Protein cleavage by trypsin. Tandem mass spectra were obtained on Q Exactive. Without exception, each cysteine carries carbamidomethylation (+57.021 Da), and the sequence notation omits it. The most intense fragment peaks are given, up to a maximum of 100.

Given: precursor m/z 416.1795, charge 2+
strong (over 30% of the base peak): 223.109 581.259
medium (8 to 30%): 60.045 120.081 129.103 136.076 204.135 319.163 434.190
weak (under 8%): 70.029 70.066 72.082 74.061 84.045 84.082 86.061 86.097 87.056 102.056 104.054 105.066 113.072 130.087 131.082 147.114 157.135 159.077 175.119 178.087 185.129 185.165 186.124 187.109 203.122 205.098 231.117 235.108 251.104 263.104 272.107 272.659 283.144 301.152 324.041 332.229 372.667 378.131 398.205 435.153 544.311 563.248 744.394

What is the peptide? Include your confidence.
SYFDDGK, secure

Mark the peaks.
- a2, 223.109
- y5, 581.259
- y2, 204.135
- y3, 319.163
- imm(Y), 136.076
- imm(F), 120.081
- y1-H2O, 129.103
- y4, 434.190
- a1, 60.045
- imm(K-NH3), 84.082
- b2, 251.104
- y1, 147.114
- y2-H2O, 186.124
- y2-NH3, 187.109
- internal-FD, 263.104
- y5-H2O, 563.248
- y3-H2O, 301.152
- y1-NH3, 130.087
- internal-FDD, 378.131
- y6 2+, 372.667
- internal-FD-CO, 235.108
- internal-FDDG, 435.153

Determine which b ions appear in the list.
b2.